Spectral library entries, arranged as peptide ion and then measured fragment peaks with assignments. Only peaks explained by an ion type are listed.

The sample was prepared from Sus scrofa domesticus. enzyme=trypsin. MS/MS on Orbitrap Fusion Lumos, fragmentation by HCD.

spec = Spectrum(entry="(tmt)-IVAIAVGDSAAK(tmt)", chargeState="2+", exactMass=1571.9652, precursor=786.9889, mz_values=[947.534, 877.500, 876.499, 777.430, 720.408, 697.480, 626.443, 605.381, 598.448, 518.350, 513.359, 485.365, 447.312, 442.322, 414.327, 376.275, 355.233, 343.254, 315.259, 284.196, 230.170], intensity_values=[3, 2, 2, 5, 2, 10, 11, 10, 3, 3, 33, 3, 7, 26, 3, 15, 2, 32, 21, 4, 100], ann=["y8+", "y7+ iso1", "y7+", "y6+", "y5+", "b5+", "b4+", "y4+", "a4+", "y3+", "b3+", "a3+", "y2+", "b2+", "a2+", "y1+", "int(VAIA)", "b1+", "a1+", "int(VAI)", "whole tag"])
Reliability: confident

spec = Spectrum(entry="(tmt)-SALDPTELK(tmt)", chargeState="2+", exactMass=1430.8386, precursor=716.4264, mz_values=[943.494, 931.528, 915.496, 816.501, 814.452, 798.493, 719.449, 618.402, 616.350, 501.323, 489.360, 473.329, 388.239, 376.276, 360.244, 328.150, 317.202, 314.134, 310.139, 230.170], intensity_values=[7, 5, 3, 53, 3, 3, 5, 6, 68, 22, 20, 12, 24, 39, 9, 4, 20, 9, 3, 100], ann=["b7+", "y6+", "a7+", "y5+", "b6+", "y5-H2O+", "y4+", "y3+", "b4+", "b3+", "y2+", "a3+", "b2+", "y1+", "a2+", "int(PTE)", "b1+", "int(DPT)", "int(PTE-H2O)", "whole tag"])
Reliability: confident

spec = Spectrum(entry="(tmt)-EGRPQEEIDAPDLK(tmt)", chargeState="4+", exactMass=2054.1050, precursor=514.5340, mz_values=[1055.529, 1038.504, 909.460, 783.882, 780.418, 701.439, 683.428, 677.843, 642.324, 604.386, 586.376, 584.811, 572.334, 555.309, 528.269, 489.360, 484.203, 463.748, 455.235, 399.227, 376.276, 359.213, 355.161, 351.223, 331.218, 230.170, 226.118, 213.087, 185.092], intensity_values=[3, 3, 3, 5, 3, 5, 2, 10, 100, 31, 6, 7, 2, 13, 30, 34, 2, 9, 2, 2, 56, 6, 3, 5, 2, 33, 3, 15, 5], ann=["b7+", "b7-NH3+", "b6-NH3+", "b12++", "b5-NH3+", "y4+", "y4-H2O+", "b10++", "b9++", "y3+", "y3-H2O+", "b8++", "b3+", "b3-NH3+", "b7++", "y2+", "int(PQEE)", "b6++", "b6-NH3++", "b5++", "y1+", "b1+", "int(PQE)", "y4++", "a1+", "whole tag", "int(PQ)", "int(PD)", "int(PD-CO)"])
Reliability: confident

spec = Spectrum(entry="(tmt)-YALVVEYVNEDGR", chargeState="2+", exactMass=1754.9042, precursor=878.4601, mz_values=[1081.496, 1080.491, 905.536, 904.533, 852.382, 775.491, 689.327, 676.423, 648.428, 590.252, 577.354, 573.225, 549.359, 464.271, 436.276, 393.233, 392.181, 365.239, 347.167, 328.186, 244.092, 232.140, 230.170, 229.118, 215.113, 201.123, 175.119, 158.092, 136.075], intensity_values=[6, 4, 14, 13, 7, 13, 13, 31, 4, 4, 39, 5, 7, 45, 12, 34, 6, 19, 12, 5, 4, 69, 100, 5, 8, 4, 24, 15, 29], ann=["y9+ iso1", "y9+", "b6+ iso1", "b6+", "y7+", "b5+", "y6+", "b4+", "a4+", "y5+", "b3+", "y5-NH3+", "a3+", "b2+", "a2+", "b1+", "int(VEY)", "a1+", "y3+", "int(VVE)", "int(NE)", "y2+", "whole tag", "int(VE)", "y2-NH3+", "int(VE-CO)", "y1+", "y1-NH3+", "Y immonium"])
Reliability: confident

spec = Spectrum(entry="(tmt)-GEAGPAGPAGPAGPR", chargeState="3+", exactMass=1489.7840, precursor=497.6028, mz_values=[850.451, 779.415, 769.404, 741.410, 722.394, 712.382, 684.388, 641.346, 625.341, 554.304, 544.293, 537.277, 526.283, 516.299, 487.272, 480.256, 469.261, 459.277, 416.234, 400.230, 388.240, 361.700, 329.193, 312.166, 287.191, 255.145, 230.170, 226.118, 175.119, 169.097, 155.081, 141.102], intensity_values=[8, 16, 24, 3, 22, 15, 15, 6, 29, 35, 100, 6, 11, 6, 17, 5, 3, 6, 17, 6, 7, 3, 5, 11, 3, 8, 55, 8, 7, 5, 6, 8], ann=["y10+", "y9+", "b7+", "a7+", "y8+", "b6+", "a6+", "b5+", "y7+", "y6+", "b4+", "y6-NH3+", "b4-H2O+", "a4+", "b3+", "y5-NH3+", "b3-H2O+", "a3+", "b2+", "y4+", "a2+", "y8++", "y3+", "y3-NH3+", "b1+", "y2-NH3+", "whole tag", "int(AGP)", "y1+", "int(PA)", "int(GP)", "int(PA-CO)"])
Reliability: confident